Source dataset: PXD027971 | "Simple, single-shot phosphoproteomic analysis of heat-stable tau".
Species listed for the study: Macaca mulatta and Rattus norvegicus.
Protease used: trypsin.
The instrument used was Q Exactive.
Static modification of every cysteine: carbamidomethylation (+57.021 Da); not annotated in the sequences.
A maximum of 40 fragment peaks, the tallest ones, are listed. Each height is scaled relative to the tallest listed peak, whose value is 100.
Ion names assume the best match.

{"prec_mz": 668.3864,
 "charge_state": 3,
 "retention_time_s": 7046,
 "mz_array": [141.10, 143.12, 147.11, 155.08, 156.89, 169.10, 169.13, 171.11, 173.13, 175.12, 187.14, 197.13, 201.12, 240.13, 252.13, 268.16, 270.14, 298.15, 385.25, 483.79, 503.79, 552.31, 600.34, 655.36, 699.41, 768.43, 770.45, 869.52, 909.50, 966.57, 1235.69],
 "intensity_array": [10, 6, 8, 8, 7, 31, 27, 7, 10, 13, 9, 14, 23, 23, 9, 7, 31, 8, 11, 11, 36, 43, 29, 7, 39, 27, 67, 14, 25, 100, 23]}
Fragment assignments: 175.12: y1+ +R; 385.25: y3+ +PI; 600.34: y5+ +SQ; 699.41: y6+ +V; 770.45: y7+ +A; 869.52: y8+ +V; 966.57: y9+ +P; 483.79: y9++; 655.36: b6+; 768.43: b7+ +I; 298.15: b2-NH3+; 141.10: internal PA-CO; 143.12: internal VA-CO; 169.10: internal PA; 169.13: internal PV-CO; 171.11: internal VA; 197.13: internal PV; 240.13: internal PAA; 252.13: internal TPA-H2O; 268.16: internal PVA; 270.14: internal TPA
Candidate peptides:
1. WKTPAAIPATPVAVSQPIR [secure]
Formula: C93H151N25O24; Error: +0.5 ppm; Share of listed intensity explained: 72%; Bonds covered: 9 of 18; Residues whose order the peaks leave open: W1-A6, P8-T10, S15-Q16, P17-I18